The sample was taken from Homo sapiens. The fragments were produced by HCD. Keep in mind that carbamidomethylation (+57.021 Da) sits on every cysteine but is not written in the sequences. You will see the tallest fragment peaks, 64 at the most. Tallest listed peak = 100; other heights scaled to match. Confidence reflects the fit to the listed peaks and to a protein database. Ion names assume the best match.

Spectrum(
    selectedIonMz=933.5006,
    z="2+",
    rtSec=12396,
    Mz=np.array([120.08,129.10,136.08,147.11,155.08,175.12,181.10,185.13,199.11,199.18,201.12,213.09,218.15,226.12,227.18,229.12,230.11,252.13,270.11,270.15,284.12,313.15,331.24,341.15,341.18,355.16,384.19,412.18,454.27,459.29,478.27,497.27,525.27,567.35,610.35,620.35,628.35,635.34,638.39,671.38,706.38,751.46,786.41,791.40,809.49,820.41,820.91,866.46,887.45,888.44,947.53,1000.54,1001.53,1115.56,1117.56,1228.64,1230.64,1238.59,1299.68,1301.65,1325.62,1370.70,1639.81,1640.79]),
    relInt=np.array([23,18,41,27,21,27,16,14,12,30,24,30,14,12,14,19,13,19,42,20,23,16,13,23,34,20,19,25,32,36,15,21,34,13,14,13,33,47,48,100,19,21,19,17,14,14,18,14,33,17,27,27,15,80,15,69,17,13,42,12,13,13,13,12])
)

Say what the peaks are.
129.10: y1-H2O, 147.11: y1, 199.18: a2, 201.12: y2-NH3, 218.15: y2, 227.18: b2, 270.11: int GPD, 284.12: int PDA, 331.24: y3, 341.15: int GPDA, 355.16: int PDAA, 459.29: y5, 478.27: b5-H2O, 525.27: int PDGALA, 620.35: b7-H2O, 671.38: y7, 786.41: y8, 820.41: y17^2+, 820.91: y17^2+ 13C, 866.46: b9, 887.45: y9, 1000.54: y10, 1115.56: y11, 1228.64: y12, 1299.68: y13, 1639.81: y17

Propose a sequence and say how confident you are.
LLGPDAAIN[Deamidated]LTDPDGALAK
How sure: 0.99